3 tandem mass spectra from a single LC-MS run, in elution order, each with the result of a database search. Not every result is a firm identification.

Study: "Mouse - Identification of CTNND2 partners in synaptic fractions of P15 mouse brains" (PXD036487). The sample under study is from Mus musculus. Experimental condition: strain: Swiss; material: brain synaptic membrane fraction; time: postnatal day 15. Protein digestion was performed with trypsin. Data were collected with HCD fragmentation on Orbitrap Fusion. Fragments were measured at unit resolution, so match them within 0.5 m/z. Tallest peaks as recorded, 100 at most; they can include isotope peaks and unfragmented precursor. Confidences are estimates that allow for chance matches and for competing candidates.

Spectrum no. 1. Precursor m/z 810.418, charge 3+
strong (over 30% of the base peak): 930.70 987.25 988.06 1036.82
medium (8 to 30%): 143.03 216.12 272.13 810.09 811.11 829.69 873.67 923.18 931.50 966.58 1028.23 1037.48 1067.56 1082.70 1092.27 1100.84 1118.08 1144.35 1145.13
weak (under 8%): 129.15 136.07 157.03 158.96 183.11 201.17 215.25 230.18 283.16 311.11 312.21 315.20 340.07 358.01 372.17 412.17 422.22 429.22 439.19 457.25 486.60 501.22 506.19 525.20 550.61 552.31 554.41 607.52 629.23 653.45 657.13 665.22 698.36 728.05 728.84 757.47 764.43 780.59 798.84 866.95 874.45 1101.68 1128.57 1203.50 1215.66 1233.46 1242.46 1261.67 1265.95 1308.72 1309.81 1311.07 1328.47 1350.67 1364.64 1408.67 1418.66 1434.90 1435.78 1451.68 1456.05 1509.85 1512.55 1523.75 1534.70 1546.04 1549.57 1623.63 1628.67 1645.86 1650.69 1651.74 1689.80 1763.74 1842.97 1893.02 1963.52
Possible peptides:
  AASQVLNSMWQYRDLRSLYK	fairly confident
Theoretical neutral mass: 2428.2321 Da; Protein's organism: Mus musculus
Identified fragments:
129.15: y1-18
136.07: Imm-Y
143.03: b2
158.96: Imm-W
230.18: b3
340.07: b4-18
358.01: b4
429.22: a5
439.19: b5-18
457.25: b5
552.31: b6-18
607.52: y9^2
764.43: y11^2
829.69: y12^2
873.67: y13^2 or b15-18^2
930.70: y14^2
987.25: y15^2
1036.82: y16^2
1100.84: y17^2
1144.35: y18^2
1650.69: b14
1651.74: b14 isotope

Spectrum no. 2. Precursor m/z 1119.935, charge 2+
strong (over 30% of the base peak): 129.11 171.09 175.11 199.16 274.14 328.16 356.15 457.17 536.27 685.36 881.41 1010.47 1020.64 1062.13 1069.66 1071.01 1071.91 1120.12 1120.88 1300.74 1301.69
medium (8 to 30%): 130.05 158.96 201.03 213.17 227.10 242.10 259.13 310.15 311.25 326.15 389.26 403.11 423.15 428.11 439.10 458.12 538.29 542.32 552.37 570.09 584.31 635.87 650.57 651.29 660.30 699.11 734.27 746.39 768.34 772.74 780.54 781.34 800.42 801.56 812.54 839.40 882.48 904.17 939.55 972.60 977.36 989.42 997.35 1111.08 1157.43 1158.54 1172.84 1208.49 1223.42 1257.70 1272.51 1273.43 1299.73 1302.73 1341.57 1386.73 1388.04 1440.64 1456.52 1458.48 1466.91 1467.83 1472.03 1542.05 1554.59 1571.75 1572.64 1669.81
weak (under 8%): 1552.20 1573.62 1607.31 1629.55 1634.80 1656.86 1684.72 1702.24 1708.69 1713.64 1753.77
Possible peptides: none found

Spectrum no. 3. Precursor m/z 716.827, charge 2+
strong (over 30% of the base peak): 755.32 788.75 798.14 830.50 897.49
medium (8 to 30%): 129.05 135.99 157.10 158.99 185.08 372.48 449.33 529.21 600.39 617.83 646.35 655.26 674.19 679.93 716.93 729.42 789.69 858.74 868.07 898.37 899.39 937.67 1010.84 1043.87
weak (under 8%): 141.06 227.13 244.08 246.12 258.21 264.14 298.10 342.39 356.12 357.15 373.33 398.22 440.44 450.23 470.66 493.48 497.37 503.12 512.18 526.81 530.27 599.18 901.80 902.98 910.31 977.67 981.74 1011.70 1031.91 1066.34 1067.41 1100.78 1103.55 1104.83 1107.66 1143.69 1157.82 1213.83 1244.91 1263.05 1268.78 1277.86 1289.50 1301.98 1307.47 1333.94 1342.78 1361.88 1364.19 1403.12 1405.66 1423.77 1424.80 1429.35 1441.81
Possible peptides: no confident match